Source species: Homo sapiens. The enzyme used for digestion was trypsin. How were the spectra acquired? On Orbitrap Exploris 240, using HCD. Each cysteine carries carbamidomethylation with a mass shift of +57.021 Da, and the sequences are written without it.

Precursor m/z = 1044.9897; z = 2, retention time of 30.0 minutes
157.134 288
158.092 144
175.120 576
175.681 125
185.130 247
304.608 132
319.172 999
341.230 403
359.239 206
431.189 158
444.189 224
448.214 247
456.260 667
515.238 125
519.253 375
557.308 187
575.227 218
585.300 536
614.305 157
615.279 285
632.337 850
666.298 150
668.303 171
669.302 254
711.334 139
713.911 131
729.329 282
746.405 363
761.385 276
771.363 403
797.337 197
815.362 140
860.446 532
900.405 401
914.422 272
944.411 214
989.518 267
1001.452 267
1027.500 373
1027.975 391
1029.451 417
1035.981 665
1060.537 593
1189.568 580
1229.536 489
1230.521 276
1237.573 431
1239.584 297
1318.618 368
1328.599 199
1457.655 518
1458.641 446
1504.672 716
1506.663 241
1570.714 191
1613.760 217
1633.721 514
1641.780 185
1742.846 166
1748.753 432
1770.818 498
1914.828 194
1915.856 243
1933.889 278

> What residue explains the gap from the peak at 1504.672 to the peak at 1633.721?
Between the peaks lies a gap of 129.049, matching glutamate (E), for which the residue mass is 129.043.

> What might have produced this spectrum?
ALRDEGEEEAEVELAESGR
Match confidence: 99%

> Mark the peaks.
a2: 157.134
y1-NH3: 158.092
y1: 175.120
b2: 185.130
y3: 319.172
b3: 341.230
y4-NH3: 431.189
y4: 448.214
b4: 456.260
y5: 519.253
a5: 557.308
b5: 585.300
b11++: 615.279
y6: 632.337
b13++: 729.329
y7: 761.385
b7: 771.363
y8: 860.446
b8: 900.405
y17-NH3++: 944.411
a9: 1001.452
b9: 1029.451
prec-H2O++: 1035.981
y10: 1060.537
y11: 1189.568
b11: 1229.536
y12: 1318.618
b12: 1328.599
b13: 1457.655
y14: 1504.672
b14: 1570.714
a15: 1613.760
y15: 1633.721
b15: 1641.780
y16: 1748.753
b16: 1770.818
b18: 1914.828

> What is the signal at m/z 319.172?
At m/z 319.172: y3, corresponding to the last 3 residues (SGR), charge 1+.

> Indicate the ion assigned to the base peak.
m/z 319.172 is due to y3, that is, the last 3 residues (SGR), charge 1+.